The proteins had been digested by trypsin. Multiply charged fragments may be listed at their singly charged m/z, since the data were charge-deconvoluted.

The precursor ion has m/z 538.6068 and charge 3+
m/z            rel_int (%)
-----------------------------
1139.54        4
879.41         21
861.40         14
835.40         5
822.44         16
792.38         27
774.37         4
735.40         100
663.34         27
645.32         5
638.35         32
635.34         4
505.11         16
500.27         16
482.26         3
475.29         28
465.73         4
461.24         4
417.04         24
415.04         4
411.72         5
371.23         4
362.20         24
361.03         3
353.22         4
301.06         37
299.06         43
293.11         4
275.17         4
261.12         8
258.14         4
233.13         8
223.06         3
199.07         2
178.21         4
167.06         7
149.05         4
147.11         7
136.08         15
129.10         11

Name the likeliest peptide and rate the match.
  KLEEYESPYISQK, very strong, 99%

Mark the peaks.
129.10 → y1-H2O
136.08 → Imm-Y
147.11 → y1
233.13 → int(PY-CO)
258.14 → y2-NH3
261.12 → int(PY)
275.17 → y2
293.11 → int(EY)
353.22 → b3-H2O
362.20 → y3
371.23 → b3
411.72 → y7^2+
461.24 → int(SPYI)
475.29 → y4
482.26 → b4-H2O
500.27 → b4
635.34 → a5
638.35 → y5
645.32 → b5-H2O
663.34 → b5
735.40 → y6
774.37 → b6-H2O
792.38 → b6
822.44 → y7
861.40 → b7-H2O
879.41 → b7
1139.54 → b9